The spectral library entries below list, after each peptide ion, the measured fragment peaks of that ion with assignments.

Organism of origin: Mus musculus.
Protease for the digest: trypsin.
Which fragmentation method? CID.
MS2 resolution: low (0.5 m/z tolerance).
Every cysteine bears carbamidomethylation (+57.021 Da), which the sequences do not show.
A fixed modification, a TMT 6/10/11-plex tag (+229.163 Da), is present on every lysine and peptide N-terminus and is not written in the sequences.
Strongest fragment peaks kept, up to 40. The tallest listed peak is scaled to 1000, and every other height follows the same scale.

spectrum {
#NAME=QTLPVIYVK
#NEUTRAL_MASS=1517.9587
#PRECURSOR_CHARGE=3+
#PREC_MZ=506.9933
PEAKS
882.56,55 <b6 M+1>
881.38,172 <b6>
768.48,149 <b5>
638.37,319 <y3>
637.18,180
636.16,92
603.26,30
572.31,1000 <b3 or b8^2+>
524.21,74
522.89,644 <b7^2+>
500.82,83
497.97,117
495.92,24
491.67,46
490.22,72
489.22,140
487.69,30
480.50,69
479.16,147
476.20,46 <y2 M+1>
475.22,354 <y2>
474.17,72
471.71,40
464.33,21
462.88,51
441.46,642 <b6^2+>
433.66,23
427.25,33
410.15,33
408.15,71
393.17,61
384.71,43 <b5^2+>
377.39,139
376.31,934 <y1 or y4^2+>
375.23,22
366.21,29
335.15,24 <b4^2+>
319.78,195 <y3^2+>
263.08,20
230.19,31
}
Est. probability: 99%

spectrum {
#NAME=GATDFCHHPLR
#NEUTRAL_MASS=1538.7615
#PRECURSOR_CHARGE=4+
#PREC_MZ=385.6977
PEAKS
578.18,126 <b8^2+>
574.27,352 <b4>
573.26,32
569.24,44
555.98,66
541.24,482 <y8^2+>
522.29,37 <y4>
499.86,30
483.70,605 <y7^2+>
459.09,126 <b3>
442.23,30
441.04,85 <b6^2+ or b3-H2O>
432.10,98 <b6-H2O^2+>
410.24,305 <y6^2+>
401.35,36
394.81,70
381.13,1000 <prec-H2O^4+>
379.77,133
376.75,489
374.65,107
373.02,51
370.04,436
368.96,33
368.00,59
364.41,208
361.19,227 <b5^2+ or y8^3+>
359.42,228
358.19,263 <b2>
353.05,36
350.25,31
346.07,56
330.22,186 <y5^2+ or a2>
322.92,926 <y7^3+>
288.19,49 <y2>
278.60,40
221.19,55
207.12,35
199.03,39
193.17,141 <y3^2+>
175.03,38 <y1>
}
Est. probability: 99%

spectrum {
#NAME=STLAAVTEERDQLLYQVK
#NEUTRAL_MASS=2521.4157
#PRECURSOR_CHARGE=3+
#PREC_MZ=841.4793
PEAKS
1184.65,442
1183.98,506
1183.08,824
1175.39,107
1147.58,181
1146.89,147
1131.45,188 <b9>
1120.70,182 <y7>
1103.68,317 <y17^2+>
1074.13,306 <b17^2+>
1053.08,161 <y16^2+>
1024.69,278 <b16^2+>
1002.48,290 <b8>
996.65,326 <y15^2+>
992.63,98 <y6>
985.28,92
984.29,118
960.72,344 <b15^2+ or y14^2+>
925.55,91 <y13^2+>
879.30,307 <y5>
878.66,203
835.41,359 <prec-H2O^3+>
832.40,96
829.15,147
827.08,242
823.35,143
820.50,187
814.93,273
809.11,96
789.66,103
772.35,197 <b6>
766.29,385 <y4>
760.97,1000 <y10^2+>
751.92,102 <y10-H2O^2+>
701.91,576 <b11^2+>
696.40,320 <y9^2+>
673.25,172 <b5>
603.35,185 <y3>
531.09,101 <b3>
376.29,178 <y1>
}
Est. probability: 99%

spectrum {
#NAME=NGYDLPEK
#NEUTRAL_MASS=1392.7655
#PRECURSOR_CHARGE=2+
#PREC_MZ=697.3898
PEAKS
1360.40,75
1236.46,93
1018.13,73 <b7>
944.29,130
887.61,97
851.33,74
830.15,60 <y5>
792.07,211 <b5>
786.28,94
731.24,606
729.84,136
716.39,62 <y4 M+1>
715.20,629 <y4>
691.49,108
690.86,127
688.44,449 <prec-H2O^2+>
686.00,108
685.32,115
683.24,201
680.67,705
679.17,1000 <b4>
677.28,81
675.84,93
672.09,163
671.18,199
667.30,230
664.89,65
662.28,154
661.33,62 <b4-H2O>
655.58,74
633.14,91
629.87,630
624.12,91
602.12,284 <y3>
592.10,120
564.13,68 <b3>
528.18,84
504.20,153
376.20,208 <y1>
366.08,105
}
Est. probability: 98%